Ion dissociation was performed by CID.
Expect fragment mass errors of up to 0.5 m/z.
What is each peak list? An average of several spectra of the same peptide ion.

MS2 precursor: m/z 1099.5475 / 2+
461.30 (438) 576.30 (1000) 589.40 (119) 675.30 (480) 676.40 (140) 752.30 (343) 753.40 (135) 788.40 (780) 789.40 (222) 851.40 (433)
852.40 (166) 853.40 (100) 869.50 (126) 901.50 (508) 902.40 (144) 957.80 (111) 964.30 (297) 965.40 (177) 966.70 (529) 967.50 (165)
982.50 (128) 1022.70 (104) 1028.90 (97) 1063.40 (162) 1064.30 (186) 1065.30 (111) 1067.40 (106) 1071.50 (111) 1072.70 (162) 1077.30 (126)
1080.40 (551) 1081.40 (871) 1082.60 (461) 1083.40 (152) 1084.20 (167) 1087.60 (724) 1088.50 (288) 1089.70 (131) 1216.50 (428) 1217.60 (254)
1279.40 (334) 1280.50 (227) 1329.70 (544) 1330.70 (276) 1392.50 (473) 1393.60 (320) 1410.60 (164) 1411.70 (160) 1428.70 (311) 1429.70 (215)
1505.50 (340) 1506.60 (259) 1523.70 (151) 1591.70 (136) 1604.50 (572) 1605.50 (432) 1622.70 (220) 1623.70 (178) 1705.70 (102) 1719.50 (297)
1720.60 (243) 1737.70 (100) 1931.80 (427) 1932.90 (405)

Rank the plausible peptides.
{"EHPENYVLEWLLVDASGAR": "confident"}

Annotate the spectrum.
461.30  y5
576.30  y6
675.30  y7
676.40  y7 isotope
752.30  b6-H2O
753.40  b6-H2O isotope
788.40  y8
789.40  y8 isotope
851.40  b7-H2O
869.50  b7 or b14^2+
901.50  y9
902.40  y9 isotope
964.30  b8-H2O
966.70  y17^2+
982.50  b8
1087.60  y10
1088.50  y10 isotope
1216.50  y11
1217.60  y11 isotope
1329.70  y12
1330.70  y12 isotope
1410.60  b11
1428.70  y13
1429.70  y13 isotope
1523.70  b12
1591.70  y14
1622.70  b13
1623.70  b13 isotope
1737.70  b14
1931.80  y17
1932.90  y17 isotope

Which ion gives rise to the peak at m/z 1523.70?
That peak, m/z 1523.70, is b12: the first 12 residues (EHPENYVLEWLL), charge 1+.